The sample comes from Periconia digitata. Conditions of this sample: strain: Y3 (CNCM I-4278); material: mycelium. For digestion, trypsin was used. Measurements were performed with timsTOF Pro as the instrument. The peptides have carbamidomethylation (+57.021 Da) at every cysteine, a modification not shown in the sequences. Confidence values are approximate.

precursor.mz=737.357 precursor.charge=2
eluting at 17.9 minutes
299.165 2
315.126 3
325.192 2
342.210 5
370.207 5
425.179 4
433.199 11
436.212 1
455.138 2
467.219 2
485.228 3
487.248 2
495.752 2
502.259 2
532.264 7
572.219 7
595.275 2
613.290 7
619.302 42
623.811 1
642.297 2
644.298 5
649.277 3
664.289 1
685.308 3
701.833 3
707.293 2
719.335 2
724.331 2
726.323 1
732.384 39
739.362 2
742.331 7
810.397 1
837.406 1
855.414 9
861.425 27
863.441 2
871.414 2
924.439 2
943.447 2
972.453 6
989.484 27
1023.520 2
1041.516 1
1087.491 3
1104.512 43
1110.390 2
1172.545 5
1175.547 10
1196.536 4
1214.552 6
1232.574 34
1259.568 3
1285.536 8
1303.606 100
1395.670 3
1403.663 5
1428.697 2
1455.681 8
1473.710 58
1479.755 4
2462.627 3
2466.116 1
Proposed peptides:
1. AVAGADQELSVEER	99%
Monoisotopic mass: 1472.7107 Da; Explained intensity: 82%; Cleavages seen: 11 of 13; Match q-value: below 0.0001; Protein match: 14-3-3 domain-containing protein (PDIGIT_LOCUS12876, A0A9W4UN16); Location: 28-41; Protein's organism: Periconia digitata; Residues whose order the peaks leave open: E12-R14
Fragment annotation: ADQ internal at 315.126, a5 at 342.210, b5 at 370.207, y3 at 433.199, b6-H2O at 467.219, b6 at 485.228, y4 at 532.264, b7-H2O at 595.275, b7 at 613.290, y5 at 619.302, y13++ at 701.833, y6 at 732.384, b8 at 742.331, b9-H2O at 837.406, b9 at 855.414, y7 at 861.425, b10-H2O at 924.439, y8-NH3 at 972.453, y8 at 989.484, b11 at 1041.516, y9-NH3 at 1087.491, y9 at 1104.512, y10 at 1175.547, y11-H2O at 1214.552, y11 at 1232.574, y12 at 1303.606, precursor at 1473.710